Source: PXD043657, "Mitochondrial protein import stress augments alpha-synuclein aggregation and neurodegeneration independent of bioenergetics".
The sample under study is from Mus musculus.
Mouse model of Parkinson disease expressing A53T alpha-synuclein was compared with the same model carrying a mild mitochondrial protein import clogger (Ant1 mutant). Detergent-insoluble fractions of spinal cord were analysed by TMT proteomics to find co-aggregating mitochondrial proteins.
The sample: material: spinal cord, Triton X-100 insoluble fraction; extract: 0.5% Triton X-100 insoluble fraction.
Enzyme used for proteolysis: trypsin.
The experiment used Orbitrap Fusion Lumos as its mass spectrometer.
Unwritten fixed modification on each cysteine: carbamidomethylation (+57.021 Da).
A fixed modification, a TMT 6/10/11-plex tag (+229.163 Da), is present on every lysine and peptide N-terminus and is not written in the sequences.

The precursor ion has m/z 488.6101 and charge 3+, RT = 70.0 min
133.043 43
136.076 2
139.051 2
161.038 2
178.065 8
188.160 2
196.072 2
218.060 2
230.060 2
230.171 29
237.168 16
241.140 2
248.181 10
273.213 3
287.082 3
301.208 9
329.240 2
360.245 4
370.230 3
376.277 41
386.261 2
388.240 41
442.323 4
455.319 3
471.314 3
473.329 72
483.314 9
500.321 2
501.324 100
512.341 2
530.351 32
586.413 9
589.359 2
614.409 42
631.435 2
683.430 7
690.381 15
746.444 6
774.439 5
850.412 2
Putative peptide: ASLLCCGPK, secure, 99%
Modifications: only the fixed ones
Molecular formula: C57[13C]8H112N14[15N]2O17S2
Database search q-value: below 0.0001
Protein match: Ribonuclease kappa (Rnasek, Q8K3C0)
Organism: Mus musculus
Measured neutral mass: 1462.808 Da
Order taken from the database: none
Explained peaks: y1 at 376.277, y2 at 473.329, y2++ at 237.168, y3 at 530.351, y4 at 690.381, y5 at 850.412, b1 at 301.208, b2 at 388.240, b3 at 501.324, b4 at 614.409, b5 at 774.439, y2-H2O at 455.319, y3-H2O at 512.341, b2-H2O at 370.230, b3-H2O at 483.314, a1 at 273.213, a2 at 360.245, a4 at 586.413, a5 at 746.444, internal CG at 218.060, imm(C(cam)) at 133.043, whole tag at 230.171